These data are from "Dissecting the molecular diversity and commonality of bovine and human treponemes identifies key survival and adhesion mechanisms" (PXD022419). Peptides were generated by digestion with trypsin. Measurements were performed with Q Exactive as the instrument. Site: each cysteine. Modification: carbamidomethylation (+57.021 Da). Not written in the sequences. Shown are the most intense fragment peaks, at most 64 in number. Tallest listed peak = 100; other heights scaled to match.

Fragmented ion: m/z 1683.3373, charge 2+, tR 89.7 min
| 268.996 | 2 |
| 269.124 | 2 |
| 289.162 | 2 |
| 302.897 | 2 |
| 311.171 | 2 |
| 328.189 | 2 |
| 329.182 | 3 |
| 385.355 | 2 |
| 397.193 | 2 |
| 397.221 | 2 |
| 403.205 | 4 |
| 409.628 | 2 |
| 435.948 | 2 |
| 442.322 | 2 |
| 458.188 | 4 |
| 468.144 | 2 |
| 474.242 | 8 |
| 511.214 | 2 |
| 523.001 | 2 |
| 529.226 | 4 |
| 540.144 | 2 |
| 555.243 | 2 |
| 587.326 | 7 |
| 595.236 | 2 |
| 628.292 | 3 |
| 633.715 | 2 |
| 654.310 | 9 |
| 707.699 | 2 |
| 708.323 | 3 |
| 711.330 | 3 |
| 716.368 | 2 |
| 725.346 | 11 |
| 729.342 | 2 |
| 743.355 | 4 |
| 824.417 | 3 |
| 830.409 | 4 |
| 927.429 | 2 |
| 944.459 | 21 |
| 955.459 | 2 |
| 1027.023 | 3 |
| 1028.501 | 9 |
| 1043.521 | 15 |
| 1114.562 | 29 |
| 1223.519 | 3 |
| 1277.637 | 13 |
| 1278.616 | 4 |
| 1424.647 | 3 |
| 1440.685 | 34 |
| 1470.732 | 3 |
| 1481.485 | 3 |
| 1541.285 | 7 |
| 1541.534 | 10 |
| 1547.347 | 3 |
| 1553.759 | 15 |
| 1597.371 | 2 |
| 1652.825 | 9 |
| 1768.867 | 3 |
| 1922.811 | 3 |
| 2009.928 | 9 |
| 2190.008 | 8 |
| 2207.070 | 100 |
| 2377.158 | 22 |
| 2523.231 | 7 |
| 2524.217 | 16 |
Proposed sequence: TINLDDAVFGLPVNEDVIYYAVNNELANNR - 0.99
Formula: C149H229N39O50; Mass error: +0.7 ppm; Share of listed intensity explained: 69%; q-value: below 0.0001; Protein: Large ribosomal subunit protein uL4 (rplD, A0A0B7H216); Location: 15-44; Neutral mass: 3364.660 Da; Order taken from the database: T1-N3, L4-A7, V8-F9, G10-L11, P12-D16, N29-R30
Ion assignments: 289.162 -> y2+, 403.205 -> y3+, 474.242 -> y4+, 587.326 -> y5+, 716.368 -> y6+, 830.409 -> y7+, 944.459 -> y8+, 1043.521 -> y9+, 1114.562 -> y10+, 1440.685 -> y12+, 1553.759 -> y13+, 1652.825 -> y14+, 2207.070 -> y19+, 2377.158 -> y21+, 329.182 -> b3+, 743.355 -> b7+, 927.429 -> y8-NH3+, 311.171 -> b3-H2O+, 654.310 -> b6-H2O+, 725.346 -> b7-H2O+, 824.417 -> b8-H2O+, 1028.501 -> b10-H2O+, 328.189 -> int. DVI, 458.188 -> int. NLDD, 555.243 -> int. PVNED